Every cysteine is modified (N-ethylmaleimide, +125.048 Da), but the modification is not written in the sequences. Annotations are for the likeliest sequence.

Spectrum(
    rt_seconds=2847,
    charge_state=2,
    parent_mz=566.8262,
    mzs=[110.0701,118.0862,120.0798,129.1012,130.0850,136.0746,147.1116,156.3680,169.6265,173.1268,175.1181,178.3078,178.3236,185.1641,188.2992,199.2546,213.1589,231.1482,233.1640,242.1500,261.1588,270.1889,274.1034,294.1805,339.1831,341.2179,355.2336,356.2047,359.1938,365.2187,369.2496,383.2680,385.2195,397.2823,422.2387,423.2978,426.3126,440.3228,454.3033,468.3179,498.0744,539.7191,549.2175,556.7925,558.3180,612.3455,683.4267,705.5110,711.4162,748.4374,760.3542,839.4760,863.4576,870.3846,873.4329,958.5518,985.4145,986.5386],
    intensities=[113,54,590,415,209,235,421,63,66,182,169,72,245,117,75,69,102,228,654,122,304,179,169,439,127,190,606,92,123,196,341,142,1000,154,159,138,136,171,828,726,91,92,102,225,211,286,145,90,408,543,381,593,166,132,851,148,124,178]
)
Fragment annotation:
147.1116 → y1 +K
294.1805 → y2 +F
422.2387 → y3 +Q
748.4374 → y7
863.4576 → y8 +D
270.1889 → b2 +RL
385.2195 → b3 +D
612.3455 → b6 +GLG
711.4162 → b7 +V
356.2047 → b7++
839.4760 → b8 +Q
986.5386 → b9 +F
129.1012 → y1-H2O
130.0850 → y1-NH3
958.5518 → y9-H2O
558.3180 → parent-NH3++
120.0798 → immonium F
Proposed sequence: RLDGLGVQFK 99%
Chemical formula: C51H85N15O14; Precursor error: -1.9 ppm; Matched intensity: 40%; Cleavages seen: 6 of 9; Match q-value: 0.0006; Stretches of unproven order: R1-L2, G4-G6

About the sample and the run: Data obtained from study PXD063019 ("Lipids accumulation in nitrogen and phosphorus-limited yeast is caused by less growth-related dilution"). Organisms in this study: Yarrowia lipolytica and Rhodotorula toruloides. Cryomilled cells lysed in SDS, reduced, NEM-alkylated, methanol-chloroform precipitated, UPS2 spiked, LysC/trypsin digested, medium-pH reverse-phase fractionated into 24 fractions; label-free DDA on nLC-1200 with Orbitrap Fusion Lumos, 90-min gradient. Sample details: strain: IFO0880; material: cells; method: label-free data-dependent acquisition, Orbitrap Fusion Lumos. Enzyme: trypsin. For these spectra the fragmentation method was HCD.